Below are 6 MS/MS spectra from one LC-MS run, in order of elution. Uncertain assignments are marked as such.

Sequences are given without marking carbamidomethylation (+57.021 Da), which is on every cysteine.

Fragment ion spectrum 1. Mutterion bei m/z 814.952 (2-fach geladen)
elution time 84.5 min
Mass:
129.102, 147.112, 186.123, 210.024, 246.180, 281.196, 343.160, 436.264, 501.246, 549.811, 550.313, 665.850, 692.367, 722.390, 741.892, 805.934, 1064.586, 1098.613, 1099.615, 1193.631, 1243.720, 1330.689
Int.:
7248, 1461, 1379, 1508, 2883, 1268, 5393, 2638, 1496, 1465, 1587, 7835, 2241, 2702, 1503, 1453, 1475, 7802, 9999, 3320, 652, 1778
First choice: GKIHEEVEKFSVVK
ID confidence: fairly confident, 90%
PTMs: none
Explained intensity: 57%
Backbone bonds with an ion: 6 of 13
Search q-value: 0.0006
Annotation: 129.102 -> y1-H2O, 147.112 -> y1, 186.123 -> b2, 246.180 -> y2, 281.196 -> b3-H2O, 436.264 -> b4, 665.850 -> y11^2+, 692.367 -> b12^2+, 722.390 -> y12^2+, 741.892 -> b13^2+, 805.934 -> p-H2O^2+, 1064.586 -> y9, 1193.631 -> y10, 1330.689 -> y11

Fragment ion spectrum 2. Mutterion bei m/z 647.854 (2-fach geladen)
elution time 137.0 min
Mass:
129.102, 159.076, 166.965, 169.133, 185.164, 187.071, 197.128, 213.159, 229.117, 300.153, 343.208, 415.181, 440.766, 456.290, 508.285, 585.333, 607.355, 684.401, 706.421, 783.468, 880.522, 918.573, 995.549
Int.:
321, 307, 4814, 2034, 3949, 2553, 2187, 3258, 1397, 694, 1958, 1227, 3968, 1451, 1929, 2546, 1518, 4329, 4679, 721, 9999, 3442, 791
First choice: ADLDPVVEIPAR
ID confidence: confident, 99%
PTMs: none
Explained intensity: 60%
Backbone bonds with an ion: 8 of 11
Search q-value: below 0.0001
Annotation: 159.076 -> a2, 169.133 -> PV-CO internal, 187.071 -> b2, 197.128 -> PV internal, 229.117 -> DL internal, 300.153 -> b3, 343.208 -> y3, 415.181 -> b4, 440.766 -> y8^2+, 456.290 -> y4, 585.333 -> y5, 684.401 -> y6, 783.468 -> y7, 880.522 -> y8, 995.549 -> y9

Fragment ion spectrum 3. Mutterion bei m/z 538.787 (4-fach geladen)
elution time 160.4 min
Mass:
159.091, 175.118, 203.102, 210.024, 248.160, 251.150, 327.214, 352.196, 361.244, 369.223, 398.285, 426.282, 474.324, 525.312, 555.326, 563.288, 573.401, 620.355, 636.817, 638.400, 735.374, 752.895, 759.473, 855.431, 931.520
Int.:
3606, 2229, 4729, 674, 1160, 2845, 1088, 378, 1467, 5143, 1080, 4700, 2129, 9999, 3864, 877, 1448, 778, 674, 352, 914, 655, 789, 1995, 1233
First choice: LHQGDALKFDFNQLGVPPR
ID confidence: fairly confident, 90%
PTMs: none
Explained intensity: 43%
Backbone bonds with an ion: 8 of 18
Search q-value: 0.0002
Annotation: 175.118 -> y1, 251.150 -> b2, 352.196 -> y3-NH3, 369.223 -> y3, 525.312 -> y5, 563.288 -> b10^2+, 636.817 -> b11^2+, 638.400 -> y6, 735.374 -> b7

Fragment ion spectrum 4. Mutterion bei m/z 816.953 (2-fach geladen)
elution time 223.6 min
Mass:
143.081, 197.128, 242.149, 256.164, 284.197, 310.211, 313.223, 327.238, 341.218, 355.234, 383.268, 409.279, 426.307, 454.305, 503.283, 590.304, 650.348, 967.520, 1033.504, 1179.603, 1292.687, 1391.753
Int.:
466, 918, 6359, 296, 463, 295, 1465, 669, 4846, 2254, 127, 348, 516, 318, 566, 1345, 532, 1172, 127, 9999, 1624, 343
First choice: AAVVLPDGFLFGEGIK
ID confidence: fairly confident, 90%
PTMs: none
Explained intensity: 86%
Backbone bonds with an ion: 7 of 15
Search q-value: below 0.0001
Annotation: 143.081 -> b2, 242.149 -> b3, 310.211 -> VLP internal, 313.223 -> a4, 341.218 -> b4, 409.279 -> VVLP internal, 426.307 -> a5, 454.305 -> b5, 503.283 -> y5, 590.304 -> y11^2+, 650.348 -> y6, 967.520 -> y9, 1179.603 -> y11, 1292.687 -> y12, 1391.753 -> y13

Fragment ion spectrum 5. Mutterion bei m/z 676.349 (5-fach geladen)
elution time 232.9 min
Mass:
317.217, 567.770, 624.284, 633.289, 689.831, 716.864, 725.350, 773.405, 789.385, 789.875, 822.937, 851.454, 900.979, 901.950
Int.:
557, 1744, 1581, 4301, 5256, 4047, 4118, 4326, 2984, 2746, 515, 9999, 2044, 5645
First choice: HDIMGSIAHATMLAQVGVLSDAERDTIIDGLK
ID confidence: fairly confident, 90%
PTMs: none
Explained intensity: 83%
Backbone bonds with an ion: 10 of 31
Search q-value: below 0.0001
Annotation: 317.217 -> y3, 567.770 -> b11^2+, 624.284 -> b12-H2O^2+, 633.289 -> b12^2+, 689.831 -> b13^2+, 716.864 -> y13^2+, 725.350 -> b14^2+, 773.405 -> y14^2+, 789.385 -> b15^2+, 822.937 -> y15^2+, 851.454 -> y16^2+, 900.979 -> y17^2+

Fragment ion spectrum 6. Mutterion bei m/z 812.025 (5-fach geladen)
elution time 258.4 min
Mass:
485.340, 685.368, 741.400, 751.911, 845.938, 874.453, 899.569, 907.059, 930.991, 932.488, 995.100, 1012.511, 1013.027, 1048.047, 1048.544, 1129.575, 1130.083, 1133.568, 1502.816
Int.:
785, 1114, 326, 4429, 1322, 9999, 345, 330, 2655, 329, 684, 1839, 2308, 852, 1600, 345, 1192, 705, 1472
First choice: TGVSLSTLGPGATNLVTASAYAYLGGMPMMMITGQKPIKK
ID confidence: tentative, 60%
Annotation: 485.340 -> y4, 741.400 -> b8-H2O, 751.911 -> y13^2+, 845.938 -> y15^2+, 874.453 -> y16^2+, 899.569 -> y8, 930.991 -> y17^2+, 1012.511 -> y18^2+, 1048.047 -> y19^2+, 1048.544 -> y30^3+, 1129.575 -> y20^2+, 1502.816 -> y13

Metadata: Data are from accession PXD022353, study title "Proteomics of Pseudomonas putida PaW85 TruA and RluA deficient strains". The sample was obtained from Pseudomonas putida KT2440. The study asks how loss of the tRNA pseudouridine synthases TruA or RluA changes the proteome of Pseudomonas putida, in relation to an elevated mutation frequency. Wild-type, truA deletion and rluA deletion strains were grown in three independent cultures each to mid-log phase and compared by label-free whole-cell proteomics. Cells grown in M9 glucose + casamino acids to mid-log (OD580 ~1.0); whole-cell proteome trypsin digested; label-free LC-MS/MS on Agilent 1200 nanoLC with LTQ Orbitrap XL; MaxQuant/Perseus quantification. Sample conditions: strain: PaW85 (KT2440 isogenic); material: whole cells; genotype: rluA deletion; medium: M9 glucose + casamino acids; time: mid-log phase. Peptides were produced with trypsin as the protease. Measurements were performed with LTQ Orbitrap XL as the instrument.